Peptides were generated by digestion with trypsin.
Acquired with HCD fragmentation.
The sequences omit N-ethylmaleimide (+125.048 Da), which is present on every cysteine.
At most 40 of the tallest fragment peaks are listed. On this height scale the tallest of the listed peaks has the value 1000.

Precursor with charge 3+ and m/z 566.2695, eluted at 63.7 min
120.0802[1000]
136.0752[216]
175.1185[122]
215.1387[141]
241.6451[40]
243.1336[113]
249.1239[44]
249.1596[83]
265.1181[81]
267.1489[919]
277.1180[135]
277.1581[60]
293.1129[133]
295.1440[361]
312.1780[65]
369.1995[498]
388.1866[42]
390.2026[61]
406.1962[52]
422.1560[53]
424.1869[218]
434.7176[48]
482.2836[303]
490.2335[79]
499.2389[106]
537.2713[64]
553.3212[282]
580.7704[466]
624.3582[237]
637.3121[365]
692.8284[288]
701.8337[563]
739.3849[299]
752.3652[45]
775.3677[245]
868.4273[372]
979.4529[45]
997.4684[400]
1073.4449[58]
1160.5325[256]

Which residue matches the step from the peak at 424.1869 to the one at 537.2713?
Gap 113.0844: leucine or isoleucine (L/I), residue mass 113.0841.

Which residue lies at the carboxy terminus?
R = arginine.

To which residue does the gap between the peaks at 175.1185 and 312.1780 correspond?
Taking the difference yields 137.0595, in agreement with histidine (H), residue mass 137.0589.

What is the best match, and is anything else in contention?
FFELYEEDAAIGHR
Est. probability: 0.99

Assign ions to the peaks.
120.0802 = Imm-F | 136.0752 = Imm-Y | 175.1185 = y1 | 215.1387 = int EL-CO | 241.6451 = y4++ | 243.1336 = int EL | 249.1239 = int FE-CO | 265.1181 = int YE-CO | 267.1489 = a2 | 277.1180 = int FE | 293.1129 = int YE | 295.1440 = b2 | 312.1780 = y2 | 369.1995 = y3 | 388.1866 = int ELY-H2O | 390.2026 = int FEL | 406.1962 = int ELY | 422.1560 = int YEE | 424.1869 = b3 | 434.7176 = y8++ | 482.2836 = y4 | 490.2335 = y9-H2O++ | 499.2389 = y9++ | 537.2713 = b4 | 553.3212 = y5 | 580.7704 = y10++ | 624.3582 = y6 | 637.3121 = y11++ | 692.8284 = y12-H2O++ | 701.8337 = y12++ | 739.3849 = y7 | 775.3677 = y13++ | 868.4273 = y8 | 979.4529 = y9-H2O | 997.4684 = y9 | 1073.4449 = b8 | 1160.5325 = y10

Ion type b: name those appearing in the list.
b2, b3, b4 and b8.

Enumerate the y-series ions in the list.
y1, y2, y3, y4, y5, y6, y7, y8, y9, y10, y11, y12 and y13.

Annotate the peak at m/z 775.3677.
The annotation at m/z 775.3677 is y13++, which stands for the last 13 residues (FELYEEDAAIGHR), charge 2+.

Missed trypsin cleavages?
Count: 0.